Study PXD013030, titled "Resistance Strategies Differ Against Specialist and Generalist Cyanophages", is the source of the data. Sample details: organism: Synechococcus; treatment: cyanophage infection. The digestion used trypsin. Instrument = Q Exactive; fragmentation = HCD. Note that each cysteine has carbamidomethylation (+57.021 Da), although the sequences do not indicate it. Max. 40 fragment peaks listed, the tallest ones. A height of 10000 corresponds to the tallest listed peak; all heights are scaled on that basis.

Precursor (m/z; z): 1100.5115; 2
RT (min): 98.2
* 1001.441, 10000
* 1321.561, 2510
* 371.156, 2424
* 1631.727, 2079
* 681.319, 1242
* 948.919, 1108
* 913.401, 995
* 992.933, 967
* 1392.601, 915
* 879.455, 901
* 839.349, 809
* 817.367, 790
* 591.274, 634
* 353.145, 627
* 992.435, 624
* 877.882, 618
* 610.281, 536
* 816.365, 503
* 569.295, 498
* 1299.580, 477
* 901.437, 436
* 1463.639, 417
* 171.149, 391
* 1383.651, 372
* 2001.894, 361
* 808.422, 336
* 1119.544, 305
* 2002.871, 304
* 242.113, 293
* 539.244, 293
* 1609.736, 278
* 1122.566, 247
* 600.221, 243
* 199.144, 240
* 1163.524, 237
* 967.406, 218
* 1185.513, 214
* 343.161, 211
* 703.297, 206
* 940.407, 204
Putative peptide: VVPGSEPAAAPQEQPAANSEAAS with a sodium ion in place of a proton (+21.982 Da); the site is not settled
How sure: 40%
Alternative assignments: another sequence or form [60%]
Identified fragments:
ion	m/z
a2	171.149
b2	199.144
int. PGS	242.113
int. PGSE	371.156
int. PGSEPA	539.244
b6	569.295
y6	600.221
b9	808.422
y9	839.349
b10	879.455
y10	967.406
y13	1321.561
y14	1392.601
y15	1463.639
y17	1631.727
y21	2001.894